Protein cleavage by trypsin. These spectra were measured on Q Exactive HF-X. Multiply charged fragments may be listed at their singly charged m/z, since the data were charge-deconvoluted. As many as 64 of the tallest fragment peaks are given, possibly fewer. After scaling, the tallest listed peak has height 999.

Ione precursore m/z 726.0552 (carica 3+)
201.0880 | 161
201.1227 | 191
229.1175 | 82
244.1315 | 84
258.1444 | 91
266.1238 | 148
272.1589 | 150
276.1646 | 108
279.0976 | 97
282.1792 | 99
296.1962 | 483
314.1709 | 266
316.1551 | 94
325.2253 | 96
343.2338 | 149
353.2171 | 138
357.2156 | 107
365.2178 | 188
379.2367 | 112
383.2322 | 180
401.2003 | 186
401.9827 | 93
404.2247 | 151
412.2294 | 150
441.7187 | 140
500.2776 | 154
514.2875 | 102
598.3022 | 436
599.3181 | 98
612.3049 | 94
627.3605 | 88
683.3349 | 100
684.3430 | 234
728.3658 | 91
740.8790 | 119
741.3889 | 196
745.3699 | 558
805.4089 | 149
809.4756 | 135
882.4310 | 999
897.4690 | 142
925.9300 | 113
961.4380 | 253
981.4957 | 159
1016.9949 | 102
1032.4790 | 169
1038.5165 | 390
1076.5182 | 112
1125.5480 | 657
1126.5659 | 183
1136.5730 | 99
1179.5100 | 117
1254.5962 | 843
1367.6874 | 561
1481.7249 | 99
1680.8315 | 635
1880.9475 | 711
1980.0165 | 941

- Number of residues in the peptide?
  It contains 20 residues.

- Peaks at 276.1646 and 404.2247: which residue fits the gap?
  The match is glutamine (Q): gap 128.0601, residue mass 128.0586.

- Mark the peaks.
  276.16 (y2+ +TR); 404.22 (y3+ +Q); 598.30 (y5+ +GH); 745.37 (y6+ +F); 882.43 (y7+ +H); 441.72 (y7++); 981.50 (y8+ +V); 1038.52 (y9+ +G); 1125.55 (y10+ +S); 1254.60 (y11+ +E); 1367.69 (y12+ +L); 684.34 (y12++); 740.88 (y13++ +L); 805.41 (y14++ +E); 1680.83 (y15+ +A); 897.47 (y16++ +L); 1880.95 (y17+ +S); 1980.02 (y18+ +V); 296.20 (b3+ +PVV); 383.23 (b4+ +S); 809.48 (b8+); 365.22 (b4-H2O+); 201.09 (internal AE); 201.12 (internal SL); 266.12 (internal HQ); 272.16 (internal SLA); 314.17 (internal LAE); 401.20 (internal SLAE)

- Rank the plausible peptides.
  1) PVVSLAELLESGVHFGHQTR, probability 99%

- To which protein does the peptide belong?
  Small ribosomal subunit protein uS2 (rpsB, B1XQQ1, Picosynechococcus sp.), residues 2 to 21.

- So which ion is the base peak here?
  m/z 882.4310 is due to y7+, that is, the last 7 residues (HFGHQTR), charge 1+.

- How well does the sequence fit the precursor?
  The calculated value is m/z 726.0552, and the resulting error is +0.1 ppm.

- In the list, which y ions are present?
  y2, y3, y5, y6, y7, y8, y9, y10, y11, y12, y13, y14, y15, y16, y17 and y18.